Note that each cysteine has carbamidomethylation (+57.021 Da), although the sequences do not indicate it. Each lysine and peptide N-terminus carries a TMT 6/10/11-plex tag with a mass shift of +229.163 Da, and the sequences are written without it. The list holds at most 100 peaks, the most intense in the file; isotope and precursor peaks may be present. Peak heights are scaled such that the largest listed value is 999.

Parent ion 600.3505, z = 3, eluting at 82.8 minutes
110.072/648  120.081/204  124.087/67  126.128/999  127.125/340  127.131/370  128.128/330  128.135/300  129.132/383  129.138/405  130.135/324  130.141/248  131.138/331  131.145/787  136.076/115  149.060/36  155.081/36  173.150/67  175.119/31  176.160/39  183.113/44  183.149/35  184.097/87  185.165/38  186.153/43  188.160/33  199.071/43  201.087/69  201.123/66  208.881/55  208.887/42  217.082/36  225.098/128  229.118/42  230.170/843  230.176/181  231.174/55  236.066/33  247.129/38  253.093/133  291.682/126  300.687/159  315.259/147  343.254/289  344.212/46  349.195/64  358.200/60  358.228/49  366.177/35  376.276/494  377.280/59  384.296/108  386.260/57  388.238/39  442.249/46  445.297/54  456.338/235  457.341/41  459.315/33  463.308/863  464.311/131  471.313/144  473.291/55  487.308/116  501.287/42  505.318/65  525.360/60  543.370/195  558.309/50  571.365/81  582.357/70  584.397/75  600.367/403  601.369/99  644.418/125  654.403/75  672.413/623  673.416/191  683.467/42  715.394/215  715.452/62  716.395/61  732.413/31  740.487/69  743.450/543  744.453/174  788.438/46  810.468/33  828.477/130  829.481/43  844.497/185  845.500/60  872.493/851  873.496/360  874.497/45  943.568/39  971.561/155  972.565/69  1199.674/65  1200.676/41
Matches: {"LLSEAEVLDHSK": 0.99}
Mods: only the fixed ones
Monoisotopic mass: 1798.0242 Da
Precursor mass error: +3.0 ppm
Explained intensity: 83%
Cleavages seen: 11 of 11
Observed mass: 1798.030 Da
Assigned peaks: H immonium (110.072) | reporter ion (126.128) | reporter ion (127.125) | reporter ion (127.131) | reporter ion (128.128) | reporter ion (128.135) | reporter ion (129.132) | reporter ion (129.138) | reporter ion (130.135) | reporter ion (130.141) | reporter ion (131.138) | reporter ion (131.145) | int LS-H2O (183.113) | int SE-H2O (199.071) | int EA (201.087) | int LS (201.123) | int SE (217.082) | int HS (225.098) | int EV (229.118) | whole tag (230.170) | whole tag M+1 (231.174) | int DH (253.093) | y3-H2O²⁺ (291.682) | y3²⁺ (300.687) | a1 (315.259) | b1 (343.254) | y4-H2O²⁺ (349.195) | y4²⁺ (358.200) | int LDH (366.177) | y1 (376.276) | y1 M+1 (377.280) | y2-H2O (445.297) | b2 (456.338) | b2 M+1 (457.341) | y2 (463.308) | y2 M+1 (464.311) | b3-H2O (525.360) | b3 (543.370) | y3-H2O (582.357) | a4 (644.418) | b4-H2O (654.403) | b4 (672.413) | b4 M+1 (673.416) | y4 (715.394) | a5 (715.452) | y4 M+1 (716.395) | b5 (743.450) | b5 M+1 (744.453) | y5-H2O (810.468) | y5 (828.477) | y5 M+1 (829.481) | a6 (844.497) | a6 M+1 (845.500) | b6 (872.493) | b6 M+1 (873.496) | b6 M+2 (874.497) | a7 (943.568) | b7 (971.561) | b7 M+1 (972.565) | b9 (1199.674) | b9 M+1 (1200.676)

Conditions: In terms of species, the sample is from Homo sapiens. Sample conditions: run type: fraction series; material: cells; fraction: 3. Protease: trypsin. Note that the data were acquired on Q Exactive HF with HCD fragmentation.